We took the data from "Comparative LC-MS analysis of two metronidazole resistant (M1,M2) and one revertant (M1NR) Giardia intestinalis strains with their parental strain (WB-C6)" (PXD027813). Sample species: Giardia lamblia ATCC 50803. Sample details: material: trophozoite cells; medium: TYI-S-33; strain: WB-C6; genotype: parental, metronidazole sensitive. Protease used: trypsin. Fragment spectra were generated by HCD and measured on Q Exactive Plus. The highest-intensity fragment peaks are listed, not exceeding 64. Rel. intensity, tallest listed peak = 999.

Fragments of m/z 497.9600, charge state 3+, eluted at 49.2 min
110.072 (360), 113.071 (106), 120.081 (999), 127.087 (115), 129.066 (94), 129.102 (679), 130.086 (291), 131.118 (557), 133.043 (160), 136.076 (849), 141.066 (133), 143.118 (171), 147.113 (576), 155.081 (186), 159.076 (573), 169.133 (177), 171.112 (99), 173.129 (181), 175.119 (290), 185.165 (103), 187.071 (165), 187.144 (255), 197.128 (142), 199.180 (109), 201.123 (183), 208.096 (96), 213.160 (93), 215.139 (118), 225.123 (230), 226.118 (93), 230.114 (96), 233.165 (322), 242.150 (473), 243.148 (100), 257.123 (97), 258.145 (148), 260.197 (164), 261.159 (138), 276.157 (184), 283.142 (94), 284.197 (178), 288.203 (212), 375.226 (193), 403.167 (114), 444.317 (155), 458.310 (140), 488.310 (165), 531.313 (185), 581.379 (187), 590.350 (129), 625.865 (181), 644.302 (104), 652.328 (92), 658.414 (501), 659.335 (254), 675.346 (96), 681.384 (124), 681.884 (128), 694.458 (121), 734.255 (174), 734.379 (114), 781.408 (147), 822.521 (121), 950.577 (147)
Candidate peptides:
1. LQATQQQIHALIK, secure
Modifications: none; Elemental formula: C66H114N20O19; Mass error: +0.8 ppm; Backbone bonds with an ion: 10 of 12; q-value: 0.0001; Organism: Giardia intestinalis; Neutral mass: 1490.858 Da; Residues whose order the peaks leave open: L1-Q2, T4-Q5
Peak annotations:
110.072 360 Imm-H
113.071 106 ?
120.081 999 ?
127.087 115 ?
129.066 94 ?
129.102 679 y1-H2O
130.086 291 y1-NH3
131.118 557 ?
133.043 160 ?
136.076 849 ?
141.066 133 ?
143.118 171 ?
147.113 576 y1
155.081 186 ?
159.076 573 ?
169.133 177 ?
171.112 99 ?
173.129 181 ?
175.119 290 ?
185.165 103 ?
187.071 165 ?
187.144 255 y3++
197.128 142 ?
199.180 109 ?
201.123 183 ?
208.096 96 ?
213.160 93 ?
215.139 118 ?
225.123 230 b2-NH3
226.118 93 ?
230.114 96 ?
233.165 322 ?
242.150 473 b2
243.148 100 ?
257.123 97 ?
258.145 148 ?
260.197 164 y2
261.159 138 ?
276.157 184 ?
283.142 94 ?
284.197 178 ?
288.203 212 ?
375.226 193 ?
403.167 114 ?
444.317 155 y4
458.310 140 ?
488.310 165 ?
531.313 185 y9-NH3++
581.379 187 y5
590.350 129 y10++
625.865 181 y11++
644.302 104 ?
652.328 92 ?
658.414 501 ?
659.335 254 ?
675.346 96 ?
681.384 124 y12-NH3++
681.884 128 y12-NH3++ isotope
694.458 121 y6
734.255 174 ?
734.379 114 ?
781.408 147 ?
822.521 121 y7
950.577 147 y8
Likely interfering peptide: YGHTDC[Carbamidomethyl]VGLLVEK (3+, m/z 497.58): y2 (276.157); y3 (375.226); y4 (488.310); y6 (658.414); b6 (734.255)